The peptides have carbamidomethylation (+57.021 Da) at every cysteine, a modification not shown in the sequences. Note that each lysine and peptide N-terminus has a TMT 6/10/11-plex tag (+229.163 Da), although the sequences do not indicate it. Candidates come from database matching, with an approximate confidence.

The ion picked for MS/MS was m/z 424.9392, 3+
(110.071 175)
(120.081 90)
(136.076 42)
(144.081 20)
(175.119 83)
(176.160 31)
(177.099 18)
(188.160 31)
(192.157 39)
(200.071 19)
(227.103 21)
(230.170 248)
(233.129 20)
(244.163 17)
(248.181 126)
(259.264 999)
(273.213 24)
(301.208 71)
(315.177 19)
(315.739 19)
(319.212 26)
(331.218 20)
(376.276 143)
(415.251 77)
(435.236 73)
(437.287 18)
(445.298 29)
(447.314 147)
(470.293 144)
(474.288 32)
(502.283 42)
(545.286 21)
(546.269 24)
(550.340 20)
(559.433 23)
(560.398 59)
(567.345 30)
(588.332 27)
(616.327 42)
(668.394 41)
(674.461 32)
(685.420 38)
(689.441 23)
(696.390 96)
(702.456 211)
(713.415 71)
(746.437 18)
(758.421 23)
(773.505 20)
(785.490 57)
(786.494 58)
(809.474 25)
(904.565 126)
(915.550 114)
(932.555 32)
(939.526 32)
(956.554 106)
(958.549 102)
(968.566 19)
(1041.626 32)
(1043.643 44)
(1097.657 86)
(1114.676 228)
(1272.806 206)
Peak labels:
  230.17 cleaved tag
  244.16 b2 2+
  331.22 b1
  376.28 y1
  447.31 y2
  470.29 b2-NH3
  560.40 y3
  567.35 b3-NH3
  685.42 a4
  689.44 y4
  696.39 b4-NH3
  713.42 b4
  786.49 y5
  809.47 b5-NH3
  1272.81 prec
Best candidate: TRPELAK - very strong
PTMs: only the fixed ones
Formula: C51[13C]8H103N13[15N]2O15
Calculated monoisotopic mass: 1271.7967 Da
Precursor mass error: -0.7 ppm
Intensity explained: 27%
Cleavages seen: 6 of 6
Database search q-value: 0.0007
Protein's organism: Bacillus subtilis
Neutral mass: 1271.796 Da
Order taken from the database: none

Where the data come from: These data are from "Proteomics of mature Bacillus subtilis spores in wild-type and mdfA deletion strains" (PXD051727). The analysed material came from Bacillus subtilis PY79. Sample details: strain: PY79; material: mature spores; extract: high pH reversed-phase peptide fraction; fraction: 5. The proteins underwent trypsin digestion. The instrument used was Orbitrap Fusion.